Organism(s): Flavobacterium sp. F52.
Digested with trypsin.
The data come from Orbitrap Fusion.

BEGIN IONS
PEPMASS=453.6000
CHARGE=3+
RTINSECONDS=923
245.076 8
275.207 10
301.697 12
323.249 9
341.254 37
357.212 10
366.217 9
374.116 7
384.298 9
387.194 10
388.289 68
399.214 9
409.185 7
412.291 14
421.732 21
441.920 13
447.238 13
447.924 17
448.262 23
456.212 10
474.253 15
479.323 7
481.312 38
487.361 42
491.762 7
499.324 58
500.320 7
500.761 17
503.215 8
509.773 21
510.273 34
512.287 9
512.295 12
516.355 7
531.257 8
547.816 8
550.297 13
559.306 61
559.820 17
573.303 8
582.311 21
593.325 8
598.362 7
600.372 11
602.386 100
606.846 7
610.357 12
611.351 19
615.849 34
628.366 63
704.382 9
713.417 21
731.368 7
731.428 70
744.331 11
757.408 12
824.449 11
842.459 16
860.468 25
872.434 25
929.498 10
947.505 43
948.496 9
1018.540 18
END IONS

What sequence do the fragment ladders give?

Precursor m/z 453.6000 at 3+ works out to 1357.778 Da neutral mass.

y series (read from the C-terminus; start 19.018, water plus a proton):
y2 275.207: +256.189 = perhaps K + K
y3 388.289: +113.082 = L/I
y4 487.361: +99.072 = V
y5 602.386: +115.025 = D
y6 731.428: +129.042 = E
y7 860.468: +129.040 = E
y8 947.505: +87.037 = S
y9 1018.540: +71.035 = A
The gap from the last y ion to the whole peptide (MH+) is 340.25, which corresponds to a stretch that the mass alone does not identify

b ladder as read from the N-terminus, with a proton (1.007) as the base:
b ion 341.254: +340.247 = a stretch that the mass alone does not identify
b ion 412.291: +71.037 = A
b ion 499.324: +87.033 = S
b ion 628.366: +129.042 = E
b ion 757.408: +129.042 = E
b ion 872.434: +115.026 = D

What the steps support is [340.247]ASEEDVL[256.189]; they leave the rest open. L is written for L/I.

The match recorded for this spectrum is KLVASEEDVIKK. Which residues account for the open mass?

340.247 = KLV (calculated 340.247)
256.189 = KK (calculated 256.190)
Calculated mass 1357.782 Da; observed 1357.778 Da.

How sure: 0.99
Ion assignments:
y5: 602.386
y6: 731.428
y3: 388.289
b6: 628.366
y10(2+): 559.306
b5: 499.324
y8: 947.505
y4: 487.361
b5-H2O: 481.312
b3: 341.254
y11(2+): 615.849
b8: 872.434
y7: 860.468
precursor-NH3(3+) isotope: 448.262
y9(2+): 509.773
y6-H2O: 713.417
y7-H2O(2+): 421.732
y9: 1018.540
precursor-NH3(3+): 447.924
y7-H2O: 842.459
y8(2+): 474.253
b4: 412.291
y10-H2O(2+): 550.297
b7: 757.408
b6-H2O: 610.357
y5(2+): 301.697
a6: 600.372
y8-H2O: 929.498
y2: 275.207
y6-H2O(2+): 357.212
y6(2+): 366.217
a4: 384.298
ED internal: 245.076
EED internal: 374.116
b11(2+): 606.846